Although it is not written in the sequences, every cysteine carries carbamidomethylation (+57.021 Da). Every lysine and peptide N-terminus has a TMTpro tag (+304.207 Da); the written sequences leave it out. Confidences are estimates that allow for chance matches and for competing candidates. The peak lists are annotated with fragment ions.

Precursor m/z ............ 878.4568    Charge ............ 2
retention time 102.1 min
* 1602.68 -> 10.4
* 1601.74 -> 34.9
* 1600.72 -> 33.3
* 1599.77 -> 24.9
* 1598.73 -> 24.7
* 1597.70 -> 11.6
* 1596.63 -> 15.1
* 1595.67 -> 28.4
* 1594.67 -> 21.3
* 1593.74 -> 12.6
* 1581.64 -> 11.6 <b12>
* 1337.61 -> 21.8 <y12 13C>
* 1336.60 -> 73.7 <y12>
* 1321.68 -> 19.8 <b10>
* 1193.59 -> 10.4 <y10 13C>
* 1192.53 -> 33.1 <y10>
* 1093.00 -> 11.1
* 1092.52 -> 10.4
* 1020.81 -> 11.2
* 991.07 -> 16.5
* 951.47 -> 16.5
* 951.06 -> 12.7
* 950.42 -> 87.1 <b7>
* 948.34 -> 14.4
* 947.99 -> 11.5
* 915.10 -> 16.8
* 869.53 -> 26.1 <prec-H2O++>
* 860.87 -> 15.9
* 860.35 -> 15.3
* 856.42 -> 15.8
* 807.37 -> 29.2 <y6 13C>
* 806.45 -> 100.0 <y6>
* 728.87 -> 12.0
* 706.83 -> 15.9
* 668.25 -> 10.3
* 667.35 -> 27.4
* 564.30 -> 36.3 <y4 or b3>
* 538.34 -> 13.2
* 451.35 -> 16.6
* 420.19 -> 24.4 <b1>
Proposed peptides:
1. DGSGTLDLEEFLR [firm]
Mods: only the fixed ones | Calculated mass: 1754.9011 Da | Error: -1.2 ppm | Share of listed intensity explained: 50% | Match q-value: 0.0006 | Observed mass: 1754.899 Da | Order not shown by the fragments: G2-S3, G4-D7, L8-E10, F11-L12

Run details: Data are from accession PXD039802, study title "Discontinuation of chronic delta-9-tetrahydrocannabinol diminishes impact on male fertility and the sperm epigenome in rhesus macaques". Species of origin: Macaca mulatta. Experimental condition: run type: fraction series; material: seminal fluid; mixed conditions: pre-THC, moderate THC, heavy THC and post-discontinuation samples plus pooled reference. The digestion used trypsin. The spectra were recorded on Orbitrap Fusion. Fragment masses are of low resolution, good to about 0.5 m/z.